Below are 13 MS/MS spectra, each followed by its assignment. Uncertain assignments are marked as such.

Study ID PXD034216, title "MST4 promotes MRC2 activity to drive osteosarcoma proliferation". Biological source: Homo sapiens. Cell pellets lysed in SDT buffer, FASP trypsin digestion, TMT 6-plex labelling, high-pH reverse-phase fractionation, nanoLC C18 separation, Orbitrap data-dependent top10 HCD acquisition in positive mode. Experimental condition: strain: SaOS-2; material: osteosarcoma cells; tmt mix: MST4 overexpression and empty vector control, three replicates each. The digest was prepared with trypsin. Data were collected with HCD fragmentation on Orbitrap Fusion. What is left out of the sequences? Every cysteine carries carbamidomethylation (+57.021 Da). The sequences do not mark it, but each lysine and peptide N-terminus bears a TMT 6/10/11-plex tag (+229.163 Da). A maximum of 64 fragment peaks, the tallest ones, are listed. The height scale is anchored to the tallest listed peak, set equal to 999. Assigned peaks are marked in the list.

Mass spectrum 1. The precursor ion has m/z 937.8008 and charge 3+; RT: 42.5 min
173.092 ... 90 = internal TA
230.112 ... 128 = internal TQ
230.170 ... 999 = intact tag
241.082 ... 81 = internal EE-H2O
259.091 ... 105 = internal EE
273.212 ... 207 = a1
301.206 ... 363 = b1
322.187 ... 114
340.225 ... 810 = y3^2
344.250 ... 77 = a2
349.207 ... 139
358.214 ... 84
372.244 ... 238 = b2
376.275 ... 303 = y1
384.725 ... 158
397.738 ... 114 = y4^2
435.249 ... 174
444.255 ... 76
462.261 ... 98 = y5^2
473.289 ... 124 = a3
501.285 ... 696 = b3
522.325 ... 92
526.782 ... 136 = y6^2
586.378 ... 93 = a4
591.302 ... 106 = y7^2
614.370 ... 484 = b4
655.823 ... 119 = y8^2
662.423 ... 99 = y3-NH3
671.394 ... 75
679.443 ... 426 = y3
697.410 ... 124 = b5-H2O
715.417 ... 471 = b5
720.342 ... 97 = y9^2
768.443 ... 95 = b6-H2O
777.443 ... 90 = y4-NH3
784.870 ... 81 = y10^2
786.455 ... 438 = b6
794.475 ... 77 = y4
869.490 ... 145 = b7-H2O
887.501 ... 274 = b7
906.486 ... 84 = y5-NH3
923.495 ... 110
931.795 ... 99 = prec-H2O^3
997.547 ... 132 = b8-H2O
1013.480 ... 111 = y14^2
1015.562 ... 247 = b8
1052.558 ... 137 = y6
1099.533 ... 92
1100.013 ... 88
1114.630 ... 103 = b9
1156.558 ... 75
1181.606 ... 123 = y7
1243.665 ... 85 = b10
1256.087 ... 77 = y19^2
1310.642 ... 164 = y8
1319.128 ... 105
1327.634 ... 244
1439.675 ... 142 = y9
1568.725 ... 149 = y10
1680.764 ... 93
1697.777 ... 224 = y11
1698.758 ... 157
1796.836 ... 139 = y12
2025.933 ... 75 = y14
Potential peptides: {"AAELTATQVEEEEEEEDFRK": "high"}
Formula: C114[13C]8H193N27[15N]2O46; Calculated mass: 2810.3864 Da; Intensity explained: 84%

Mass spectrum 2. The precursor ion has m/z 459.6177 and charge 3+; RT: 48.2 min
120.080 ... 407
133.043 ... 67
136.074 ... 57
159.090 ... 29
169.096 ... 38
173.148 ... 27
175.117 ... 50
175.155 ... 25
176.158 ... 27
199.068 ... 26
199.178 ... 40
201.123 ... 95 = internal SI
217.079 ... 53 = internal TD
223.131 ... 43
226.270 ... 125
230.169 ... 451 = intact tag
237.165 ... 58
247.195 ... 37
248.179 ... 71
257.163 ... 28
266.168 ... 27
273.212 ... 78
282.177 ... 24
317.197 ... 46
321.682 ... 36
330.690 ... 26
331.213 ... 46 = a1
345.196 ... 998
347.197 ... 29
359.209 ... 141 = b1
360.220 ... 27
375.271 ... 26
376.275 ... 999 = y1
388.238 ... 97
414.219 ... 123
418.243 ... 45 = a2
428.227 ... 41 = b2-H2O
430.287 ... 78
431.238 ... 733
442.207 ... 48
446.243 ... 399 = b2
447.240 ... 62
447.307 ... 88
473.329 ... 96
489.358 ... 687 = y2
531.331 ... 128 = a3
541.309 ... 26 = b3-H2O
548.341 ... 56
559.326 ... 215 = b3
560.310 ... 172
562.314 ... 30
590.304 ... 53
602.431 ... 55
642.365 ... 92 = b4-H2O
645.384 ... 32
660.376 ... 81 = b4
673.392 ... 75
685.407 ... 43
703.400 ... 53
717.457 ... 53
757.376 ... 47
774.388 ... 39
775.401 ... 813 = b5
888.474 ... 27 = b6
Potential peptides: {"ESITDIIK": "high"}
Formula: C56[13C]8H111N11[15N]2O19; Calculated mass: 1375.8328 Da; Intensity explained: 49%

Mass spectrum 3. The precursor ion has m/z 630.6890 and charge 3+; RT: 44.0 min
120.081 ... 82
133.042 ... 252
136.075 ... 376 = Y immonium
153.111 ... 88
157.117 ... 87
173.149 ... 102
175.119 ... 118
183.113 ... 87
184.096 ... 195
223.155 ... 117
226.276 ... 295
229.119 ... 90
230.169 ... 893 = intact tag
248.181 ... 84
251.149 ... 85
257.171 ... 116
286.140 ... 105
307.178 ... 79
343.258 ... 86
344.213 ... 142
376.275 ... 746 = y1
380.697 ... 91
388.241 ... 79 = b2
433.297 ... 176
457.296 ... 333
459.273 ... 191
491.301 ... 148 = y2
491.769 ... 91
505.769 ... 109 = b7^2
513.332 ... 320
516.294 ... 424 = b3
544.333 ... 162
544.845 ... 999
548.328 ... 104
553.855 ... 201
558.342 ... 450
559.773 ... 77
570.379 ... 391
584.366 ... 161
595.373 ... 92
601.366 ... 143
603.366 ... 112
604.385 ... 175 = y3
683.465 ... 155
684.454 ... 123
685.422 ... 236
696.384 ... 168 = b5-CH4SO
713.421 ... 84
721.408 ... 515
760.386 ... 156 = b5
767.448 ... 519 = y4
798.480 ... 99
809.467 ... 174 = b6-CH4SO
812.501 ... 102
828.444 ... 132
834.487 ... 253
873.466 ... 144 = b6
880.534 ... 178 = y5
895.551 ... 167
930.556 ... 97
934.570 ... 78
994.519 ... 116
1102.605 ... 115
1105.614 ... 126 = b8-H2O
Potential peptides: {"TGQPM(ox)IHIYLDK": "high"}
Formula: C80[13C]8H142N18[15N]2O23S; Calculated mass: 1889.0487 Da; Intensity explained: 34%

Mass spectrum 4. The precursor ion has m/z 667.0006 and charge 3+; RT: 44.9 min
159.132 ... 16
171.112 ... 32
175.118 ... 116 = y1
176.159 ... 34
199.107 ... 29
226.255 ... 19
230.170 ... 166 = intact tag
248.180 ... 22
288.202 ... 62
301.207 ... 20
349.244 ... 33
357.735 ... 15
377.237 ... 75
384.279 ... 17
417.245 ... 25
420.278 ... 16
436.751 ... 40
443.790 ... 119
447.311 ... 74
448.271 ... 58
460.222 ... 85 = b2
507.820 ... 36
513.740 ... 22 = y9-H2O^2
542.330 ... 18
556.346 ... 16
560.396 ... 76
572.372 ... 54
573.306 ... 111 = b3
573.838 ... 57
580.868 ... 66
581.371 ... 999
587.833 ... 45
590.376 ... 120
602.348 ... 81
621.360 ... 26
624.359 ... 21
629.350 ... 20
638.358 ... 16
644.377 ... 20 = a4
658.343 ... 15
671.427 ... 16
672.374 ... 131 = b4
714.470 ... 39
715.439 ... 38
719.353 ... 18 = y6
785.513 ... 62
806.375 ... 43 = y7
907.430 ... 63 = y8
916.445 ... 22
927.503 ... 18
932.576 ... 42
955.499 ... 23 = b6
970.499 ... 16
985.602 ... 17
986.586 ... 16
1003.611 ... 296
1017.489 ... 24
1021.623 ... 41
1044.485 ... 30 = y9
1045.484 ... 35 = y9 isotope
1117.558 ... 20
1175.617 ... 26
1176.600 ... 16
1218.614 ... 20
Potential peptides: {"DDIVPWHTSMQVADR": "high"}
Formula: C84[13C]4H136N23[15N]O27S; Calculated mass: 1997.9832 Da; Intensity explained: 22%

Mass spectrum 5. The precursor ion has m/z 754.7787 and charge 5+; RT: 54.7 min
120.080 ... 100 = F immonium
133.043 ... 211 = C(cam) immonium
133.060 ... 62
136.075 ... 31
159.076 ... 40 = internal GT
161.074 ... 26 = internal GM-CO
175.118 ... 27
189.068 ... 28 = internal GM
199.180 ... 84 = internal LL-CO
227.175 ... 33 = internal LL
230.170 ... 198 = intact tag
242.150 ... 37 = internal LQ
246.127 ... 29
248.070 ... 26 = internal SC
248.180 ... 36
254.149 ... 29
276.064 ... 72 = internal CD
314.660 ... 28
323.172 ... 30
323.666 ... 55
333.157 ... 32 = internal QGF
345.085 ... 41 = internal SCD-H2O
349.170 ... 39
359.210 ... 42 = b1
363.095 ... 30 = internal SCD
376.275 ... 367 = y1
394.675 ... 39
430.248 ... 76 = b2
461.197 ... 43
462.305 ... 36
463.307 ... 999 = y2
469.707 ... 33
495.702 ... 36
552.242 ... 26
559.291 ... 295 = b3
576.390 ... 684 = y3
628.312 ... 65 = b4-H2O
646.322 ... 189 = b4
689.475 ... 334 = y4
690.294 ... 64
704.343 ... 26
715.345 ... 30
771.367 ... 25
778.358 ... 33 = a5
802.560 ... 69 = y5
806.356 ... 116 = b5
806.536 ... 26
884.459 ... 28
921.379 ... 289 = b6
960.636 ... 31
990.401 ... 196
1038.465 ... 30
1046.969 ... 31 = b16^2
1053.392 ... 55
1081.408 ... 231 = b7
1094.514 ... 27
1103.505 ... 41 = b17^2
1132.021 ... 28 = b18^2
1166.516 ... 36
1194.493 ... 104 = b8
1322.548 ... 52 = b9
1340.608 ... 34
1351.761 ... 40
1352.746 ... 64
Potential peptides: {"EAESCDCLQGFQLTHSLGGGTGSGMGTLLISK": "medium", "EAESCDCLQGFQLTHSLGGGTGSGMGTLLLSK": "very low"}
Leucine and isoleucine cannot be told apart here.

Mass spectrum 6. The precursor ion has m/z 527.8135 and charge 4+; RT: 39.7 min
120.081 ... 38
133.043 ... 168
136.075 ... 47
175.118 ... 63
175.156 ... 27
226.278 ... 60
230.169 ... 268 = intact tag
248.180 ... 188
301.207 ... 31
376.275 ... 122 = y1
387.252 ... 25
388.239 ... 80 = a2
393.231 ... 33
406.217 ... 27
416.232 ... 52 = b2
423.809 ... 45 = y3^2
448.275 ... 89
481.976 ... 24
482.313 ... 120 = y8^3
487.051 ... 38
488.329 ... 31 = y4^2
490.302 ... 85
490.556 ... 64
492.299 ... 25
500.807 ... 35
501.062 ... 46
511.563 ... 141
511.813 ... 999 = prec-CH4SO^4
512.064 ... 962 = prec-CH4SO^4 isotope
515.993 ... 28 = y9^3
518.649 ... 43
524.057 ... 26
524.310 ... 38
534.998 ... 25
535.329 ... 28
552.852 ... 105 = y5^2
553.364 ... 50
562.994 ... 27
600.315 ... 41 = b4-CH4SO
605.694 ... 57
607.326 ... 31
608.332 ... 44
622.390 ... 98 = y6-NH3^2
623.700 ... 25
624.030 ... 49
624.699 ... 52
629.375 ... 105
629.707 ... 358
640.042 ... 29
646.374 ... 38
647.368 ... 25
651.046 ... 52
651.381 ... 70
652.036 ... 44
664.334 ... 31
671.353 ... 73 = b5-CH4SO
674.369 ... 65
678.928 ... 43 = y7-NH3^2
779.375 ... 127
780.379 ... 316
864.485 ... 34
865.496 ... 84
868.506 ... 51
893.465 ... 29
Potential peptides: {"GEM(ox)TALREELKK": "fairly high"}
Formula: C83[13C]12H165N20[15N]3O27S; Calculated mass: 2107.2280 Da; Intensity explained: 49%

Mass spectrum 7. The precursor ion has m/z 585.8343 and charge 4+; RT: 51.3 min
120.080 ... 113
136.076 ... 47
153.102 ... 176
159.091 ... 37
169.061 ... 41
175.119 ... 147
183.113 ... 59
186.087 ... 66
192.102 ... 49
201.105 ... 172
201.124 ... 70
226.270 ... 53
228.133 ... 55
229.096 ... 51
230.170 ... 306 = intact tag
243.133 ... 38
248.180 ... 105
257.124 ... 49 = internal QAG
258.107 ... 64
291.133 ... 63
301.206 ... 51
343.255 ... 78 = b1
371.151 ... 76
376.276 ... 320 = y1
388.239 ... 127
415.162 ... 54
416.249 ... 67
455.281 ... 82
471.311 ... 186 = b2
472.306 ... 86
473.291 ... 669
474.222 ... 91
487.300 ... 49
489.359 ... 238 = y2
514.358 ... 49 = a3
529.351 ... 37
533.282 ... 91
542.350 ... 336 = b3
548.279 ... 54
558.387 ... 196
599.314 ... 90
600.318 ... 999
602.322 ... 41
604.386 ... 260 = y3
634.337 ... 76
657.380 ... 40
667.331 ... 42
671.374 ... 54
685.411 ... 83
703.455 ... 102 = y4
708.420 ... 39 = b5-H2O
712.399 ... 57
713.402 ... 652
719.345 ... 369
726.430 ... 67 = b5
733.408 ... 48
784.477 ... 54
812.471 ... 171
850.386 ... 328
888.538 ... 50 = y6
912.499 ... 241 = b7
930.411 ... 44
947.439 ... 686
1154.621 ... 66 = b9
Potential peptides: {"IQAPSADLEVQAGQVDLK": "high"}
Formula: C97[13C]8H176N24[15N]2O33; Calculated mass: 2339.3102 Da; Intensity explained: 26%

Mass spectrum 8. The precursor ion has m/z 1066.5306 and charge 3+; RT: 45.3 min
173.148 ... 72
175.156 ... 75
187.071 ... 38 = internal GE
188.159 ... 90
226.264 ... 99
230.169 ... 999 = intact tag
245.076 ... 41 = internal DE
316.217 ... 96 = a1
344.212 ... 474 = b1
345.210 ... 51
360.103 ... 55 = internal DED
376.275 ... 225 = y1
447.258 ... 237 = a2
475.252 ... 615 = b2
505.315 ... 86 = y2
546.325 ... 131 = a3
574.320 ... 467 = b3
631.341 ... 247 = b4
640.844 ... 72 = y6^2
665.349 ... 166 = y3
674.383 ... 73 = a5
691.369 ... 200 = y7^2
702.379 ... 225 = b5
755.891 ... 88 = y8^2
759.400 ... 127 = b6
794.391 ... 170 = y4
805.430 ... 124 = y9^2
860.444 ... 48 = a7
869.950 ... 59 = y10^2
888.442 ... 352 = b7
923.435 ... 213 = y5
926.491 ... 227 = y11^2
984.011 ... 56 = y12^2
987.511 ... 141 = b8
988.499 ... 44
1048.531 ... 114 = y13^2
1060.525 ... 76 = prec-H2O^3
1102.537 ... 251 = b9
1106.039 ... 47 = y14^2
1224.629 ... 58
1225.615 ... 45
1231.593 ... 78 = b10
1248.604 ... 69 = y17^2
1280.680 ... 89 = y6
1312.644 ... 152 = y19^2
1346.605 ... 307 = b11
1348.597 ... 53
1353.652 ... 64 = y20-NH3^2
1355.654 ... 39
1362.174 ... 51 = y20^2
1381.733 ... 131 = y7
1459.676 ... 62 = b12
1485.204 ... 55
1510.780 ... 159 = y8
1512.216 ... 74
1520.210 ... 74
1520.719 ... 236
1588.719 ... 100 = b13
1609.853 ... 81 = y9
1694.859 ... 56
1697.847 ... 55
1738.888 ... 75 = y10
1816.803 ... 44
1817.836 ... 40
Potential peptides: {"NMVGAGEVDEDLEVETKEECEK": "high"}
Formula: C125[13C]12H224N29[15N]3O50S2; Calculated mass: 3196.5724 Da; Intensity explained: 86%

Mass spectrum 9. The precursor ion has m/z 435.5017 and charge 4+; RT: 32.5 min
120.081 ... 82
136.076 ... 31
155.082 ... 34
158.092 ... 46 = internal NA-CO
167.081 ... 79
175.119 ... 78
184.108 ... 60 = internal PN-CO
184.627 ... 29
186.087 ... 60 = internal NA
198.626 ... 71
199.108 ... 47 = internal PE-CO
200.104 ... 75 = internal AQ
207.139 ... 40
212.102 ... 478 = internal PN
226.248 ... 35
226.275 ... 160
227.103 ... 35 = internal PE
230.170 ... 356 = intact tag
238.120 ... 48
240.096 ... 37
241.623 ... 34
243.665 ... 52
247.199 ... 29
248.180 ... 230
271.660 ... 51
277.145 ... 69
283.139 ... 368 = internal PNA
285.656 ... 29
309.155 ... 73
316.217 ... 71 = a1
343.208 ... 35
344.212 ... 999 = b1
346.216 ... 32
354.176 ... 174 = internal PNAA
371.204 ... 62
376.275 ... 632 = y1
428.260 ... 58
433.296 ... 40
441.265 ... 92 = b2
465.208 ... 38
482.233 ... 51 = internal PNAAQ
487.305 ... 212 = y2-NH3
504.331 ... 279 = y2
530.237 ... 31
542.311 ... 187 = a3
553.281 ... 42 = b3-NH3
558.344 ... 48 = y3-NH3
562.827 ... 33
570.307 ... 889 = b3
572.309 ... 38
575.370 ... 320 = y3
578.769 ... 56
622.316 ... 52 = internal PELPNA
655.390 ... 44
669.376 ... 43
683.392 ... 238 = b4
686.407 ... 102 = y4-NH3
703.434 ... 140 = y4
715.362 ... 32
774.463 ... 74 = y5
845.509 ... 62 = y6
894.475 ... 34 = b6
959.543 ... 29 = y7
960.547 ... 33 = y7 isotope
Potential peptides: {"NPELPNAAQAQK": "high"}
Formula: C70[13C]8H129N19[15N]2O23; Calculated mass: 1737.9779 Da; Intensity explained: 77%

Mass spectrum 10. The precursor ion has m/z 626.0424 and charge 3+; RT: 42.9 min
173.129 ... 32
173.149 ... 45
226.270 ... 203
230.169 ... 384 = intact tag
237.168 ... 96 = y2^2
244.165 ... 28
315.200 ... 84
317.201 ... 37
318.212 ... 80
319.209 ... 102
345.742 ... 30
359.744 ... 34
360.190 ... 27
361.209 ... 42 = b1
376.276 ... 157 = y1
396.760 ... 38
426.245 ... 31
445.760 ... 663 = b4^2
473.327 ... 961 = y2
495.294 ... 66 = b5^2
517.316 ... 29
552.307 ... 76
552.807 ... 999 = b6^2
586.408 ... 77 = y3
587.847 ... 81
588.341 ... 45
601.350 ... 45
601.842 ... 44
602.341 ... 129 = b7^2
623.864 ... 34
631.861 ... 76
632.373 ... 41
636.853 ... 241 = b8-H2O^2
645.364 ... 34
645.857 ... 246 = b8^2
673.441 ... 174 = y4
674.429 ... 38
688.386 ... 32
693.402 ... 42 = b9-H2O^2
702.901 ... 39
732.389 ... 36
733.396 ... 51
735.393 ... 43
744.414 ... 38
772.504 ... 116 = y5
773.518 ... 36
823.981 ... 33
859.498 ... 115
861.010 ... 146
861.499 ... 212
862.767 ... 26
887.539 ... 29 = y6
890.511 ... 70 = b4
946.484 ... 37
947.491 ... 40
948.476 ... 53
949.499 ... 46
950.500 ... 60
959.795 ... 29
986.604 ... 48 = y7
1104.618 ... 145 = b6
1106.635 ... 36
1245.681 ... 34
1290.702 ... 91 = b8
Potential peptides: {"MKGDVDVSLPK": "high"}
Formula: C75[13C]12H149N16[15N]3O23S; Calculated mass: 1875.1108 Da; Intensity explained: 66%

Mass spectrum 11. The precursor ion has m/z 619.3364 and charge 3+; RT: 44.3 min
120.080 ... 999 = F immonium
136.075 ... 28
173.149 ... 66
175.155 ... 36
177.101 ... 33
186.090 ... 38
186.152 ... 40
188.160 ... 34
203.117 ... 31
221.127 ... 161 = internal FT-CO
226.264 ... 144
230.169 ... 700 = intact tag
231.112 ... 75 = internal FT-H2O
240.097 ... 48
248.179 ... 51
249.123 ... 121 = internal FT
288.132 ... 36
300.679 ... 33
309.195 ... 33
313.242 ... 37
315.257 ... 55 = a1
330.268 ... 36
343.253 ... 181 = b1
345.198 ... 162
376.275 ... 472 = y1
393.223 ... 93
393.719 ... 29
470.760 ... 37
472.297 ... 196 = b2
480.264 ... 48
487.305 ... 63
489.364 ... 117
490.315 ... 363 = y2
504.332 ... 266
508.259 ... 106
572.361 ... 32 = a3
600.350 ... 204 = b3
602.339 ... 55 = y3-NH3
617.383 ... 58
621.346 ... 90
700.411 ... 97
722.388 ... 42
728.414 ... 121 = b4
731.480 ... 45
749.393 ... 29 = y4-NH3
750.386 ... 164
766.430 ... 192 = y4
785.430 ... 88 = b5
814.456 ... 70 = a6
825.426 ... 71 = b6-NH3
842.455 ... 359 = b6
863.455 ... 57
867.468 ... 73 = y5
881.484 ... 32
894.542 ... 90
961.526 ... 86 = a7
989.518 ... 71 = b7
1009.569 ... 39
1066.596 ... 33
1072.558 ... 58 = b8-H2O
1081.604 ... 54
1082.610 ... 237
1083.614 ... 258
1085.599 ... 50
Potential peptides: {"IEQQGGFTFENK": "high"}
Formula: C78[13C]8H132N18[15N]2O25; Calculated mass: 1854.9882 Da; Intensity explained: 62%

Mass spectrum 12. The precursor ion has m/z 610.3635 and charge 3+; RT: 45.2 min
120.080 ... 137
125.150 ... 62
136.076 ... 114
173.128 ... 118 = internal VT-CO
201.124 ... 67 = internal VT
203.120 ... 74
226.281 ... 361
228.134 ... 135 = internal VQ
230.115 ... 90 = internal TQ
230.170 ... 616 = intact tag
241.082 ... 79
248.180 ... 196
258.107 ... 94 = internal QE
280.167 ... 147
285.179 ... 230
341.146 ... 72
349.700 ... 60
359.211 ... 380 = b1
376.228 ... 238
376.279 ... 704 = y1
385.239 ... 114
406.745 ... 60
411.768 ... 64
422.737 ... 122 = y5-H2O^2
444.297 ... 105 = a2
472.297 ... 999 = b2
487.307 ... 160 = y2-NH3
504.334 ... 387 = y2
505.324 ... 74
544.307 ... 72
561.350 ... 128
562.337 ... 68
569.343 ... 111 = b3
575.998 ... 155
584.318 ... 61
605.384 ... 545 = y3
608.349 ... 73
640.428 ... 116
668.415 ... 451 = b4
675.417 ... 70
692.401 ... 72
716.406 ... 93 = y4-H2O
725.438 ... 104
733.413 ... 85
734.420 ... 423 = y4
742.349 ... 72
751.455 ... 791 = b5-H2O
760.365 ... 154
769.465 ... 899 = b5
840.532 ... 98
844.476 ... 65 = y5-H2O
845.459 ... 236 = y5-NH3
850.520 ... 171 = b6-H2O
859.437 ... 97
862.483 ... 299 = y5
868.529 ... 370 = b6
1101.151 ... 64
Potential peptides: {"EIPVTVVQETQK": "high"}
Formula: C76[13C]8H143N17[15N]2O25; Calculated mass: 1828.0712 Da; Intensity explained: 70%

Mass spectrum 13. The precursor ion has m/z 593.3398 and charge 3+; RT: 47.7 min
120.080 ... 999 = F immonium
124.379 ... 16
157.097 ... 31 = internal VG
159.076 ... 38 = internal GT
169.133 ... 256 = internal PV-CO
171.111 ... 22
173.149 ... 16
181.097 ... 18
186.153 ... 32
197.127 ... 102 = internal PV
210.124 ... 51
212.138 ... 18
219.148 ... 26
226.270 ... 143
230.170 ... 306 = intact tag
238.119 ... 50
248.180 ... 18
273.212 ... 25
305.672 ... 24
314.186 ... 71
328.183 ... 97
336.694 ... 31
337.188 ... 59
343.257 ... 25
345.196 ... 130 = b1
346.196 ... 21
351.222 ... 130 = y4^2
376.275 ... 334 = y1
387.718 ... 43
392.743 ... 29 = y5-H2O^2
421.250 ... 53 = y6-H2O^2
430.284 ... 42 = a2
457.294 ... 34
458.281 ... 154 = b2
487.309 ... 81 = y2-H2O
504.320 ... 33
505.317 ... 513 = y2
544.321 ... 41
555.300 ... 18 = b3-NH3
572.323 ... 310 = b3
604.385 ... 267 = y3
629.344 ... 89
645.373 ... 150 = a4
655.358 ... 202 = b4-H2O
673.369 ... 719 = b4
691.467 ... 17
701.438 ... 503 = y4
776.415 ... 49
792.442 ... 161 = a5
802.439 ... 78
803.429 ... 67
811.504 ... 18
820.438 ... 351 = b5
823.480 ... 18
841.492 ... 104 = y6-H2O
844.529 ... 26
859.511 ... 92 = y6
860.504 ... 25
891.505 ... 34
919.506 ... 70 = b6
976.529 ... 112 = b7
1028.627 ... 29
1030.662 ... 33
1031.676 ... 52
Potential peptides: {"DINTFVGTPVEK": "high"}
Formula: C75[13C]8H134N16[15N]2O24; Calculated mass: 1777.0027 Da; Intensity explained: 81%